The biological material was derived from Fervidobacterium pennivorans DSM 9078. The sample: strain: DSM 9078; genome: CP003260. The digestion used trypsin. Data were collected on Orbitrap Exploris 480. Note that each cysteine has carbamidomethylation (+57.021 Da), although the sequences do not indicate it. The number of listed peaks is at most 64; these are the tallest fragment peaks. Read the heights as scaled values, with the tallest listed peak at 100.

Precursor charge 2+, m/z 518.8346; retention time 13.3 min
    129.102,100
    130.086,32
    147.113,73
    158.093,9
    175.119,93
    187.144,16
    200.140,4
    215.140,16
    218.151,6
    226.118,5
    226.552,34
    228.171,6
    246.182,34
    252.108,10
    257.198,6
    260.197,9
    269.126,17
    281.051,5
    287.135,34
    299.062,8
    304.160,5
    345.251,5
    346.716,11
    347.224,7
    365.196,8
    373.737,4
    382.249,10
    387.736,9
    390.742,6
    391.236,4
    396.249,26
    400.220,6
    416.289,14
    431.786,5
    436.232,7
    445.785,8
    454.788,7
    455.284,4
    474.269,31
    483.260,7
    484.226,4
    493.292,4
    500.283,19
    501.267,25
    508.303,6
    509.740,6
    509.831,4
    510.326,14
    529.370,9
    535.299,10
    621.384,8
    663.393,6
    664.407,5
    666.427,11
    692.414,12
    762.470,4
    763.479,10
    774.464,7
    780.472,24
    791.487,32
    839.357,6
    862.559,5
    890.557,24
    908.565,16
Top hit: KKNHIAVVK
ID confidence: 0.99
PTMs: none
Calculated mass: 1035.6553 Da
Mass error: -0.6 ppm
Backbone bonds with an ion: 8 of 8
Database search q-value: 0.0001
Protein: sucrose-phosphate synthase (Ferpe_0508, H9UAV3)
Species: Fervidobacterium pennivorans
Neutral mass: 1035.655 Da
Peak annotations:
- y1, 147.113
- y2, 246.182
- y3, 345.251
- y4, 416.289
- y5, 529.370
- y6, 666.427
- y7, 780.472
- y7++, 390.742
- y8, 908.565
- y8++, 454.788
- b2, 257.198
- b4, 508.303
- b5, 621.384
- b6, 692.414
- b6++, 346.716
- b7, 791.487
- b7++, 396.249
- b8, 890.557
- b8++, 445.785
- y1-H2O, 129.102
- y1-NH3, 130.086
- y2-H2O, 228.171
- b7-NH3, 774.464
- b7-NH3++, 387.736
- a8, 862.559
- precursor-H2O++, 509.831
- precursor-NH3++, 510.326
- internal NH, 252.108
- internal NHI, 365.196
- internal NHIA, 436.232
- internal KNHI, 493.292